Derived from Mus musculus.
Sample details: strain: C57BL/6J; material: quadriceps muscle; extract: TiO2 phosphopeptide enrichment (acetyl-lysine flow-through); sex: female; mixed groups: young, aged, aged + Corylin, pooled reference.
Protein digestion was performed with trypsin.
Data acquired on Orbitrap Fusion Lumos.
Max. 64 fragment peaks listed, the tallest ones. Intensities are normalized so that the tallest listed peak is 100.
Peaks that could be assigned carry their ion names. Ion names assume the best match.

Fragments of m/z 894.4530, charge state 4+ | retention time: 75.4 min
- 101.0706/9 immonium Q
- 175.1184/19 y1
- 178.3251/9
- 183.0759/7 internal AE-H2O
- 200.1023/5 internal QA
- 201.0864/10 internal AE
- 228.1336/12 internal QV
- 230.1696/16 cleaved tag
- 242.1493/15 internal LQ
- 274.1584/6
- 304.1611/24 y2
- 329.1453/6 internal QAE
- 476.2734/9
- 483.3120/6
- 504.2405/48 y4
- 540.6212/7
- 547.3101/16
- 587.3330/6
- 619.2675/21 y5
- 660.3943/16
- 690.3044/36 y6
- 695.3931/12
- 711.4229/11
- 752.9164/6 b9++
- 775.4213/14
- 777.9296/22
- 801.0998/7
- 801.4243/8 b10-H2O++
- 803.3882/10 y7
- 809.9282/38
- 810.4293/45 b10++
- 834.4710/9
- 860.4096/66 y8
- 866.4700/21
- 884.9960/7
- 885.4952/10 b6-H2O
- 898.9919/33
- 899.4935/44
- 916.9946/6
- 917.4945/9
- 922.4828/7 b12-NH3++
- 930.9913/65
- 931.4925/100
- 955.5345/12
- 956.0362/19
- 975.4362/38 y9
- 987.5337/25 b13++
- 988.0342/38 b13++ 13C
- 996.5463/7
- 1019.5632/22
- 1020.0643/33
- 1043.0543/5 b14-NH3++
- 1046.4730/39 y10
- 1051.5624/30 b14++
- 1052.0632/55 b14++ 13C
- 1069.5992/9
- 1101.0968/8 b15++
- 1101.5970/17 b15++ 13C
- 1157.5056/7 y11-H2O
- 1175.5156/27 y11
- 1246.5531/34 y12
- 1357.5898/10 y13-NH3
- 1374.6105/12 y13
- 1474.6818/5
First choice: (tmt)-MVALMQEK(tmt)N(deam)DLQLQVQAEADGLADAEER, 60%; else (tmt)-MVALMQ(deam)EK(tmt)NDLQLQVQAEADGLADAEER, 20%; else (tmt)-MVALMQEK(tmt)NDLQ(deam)LQVQAEADGLADAEER, 10%
Organism: Mus musculus; Precursor neutral mass: 3573.783 Da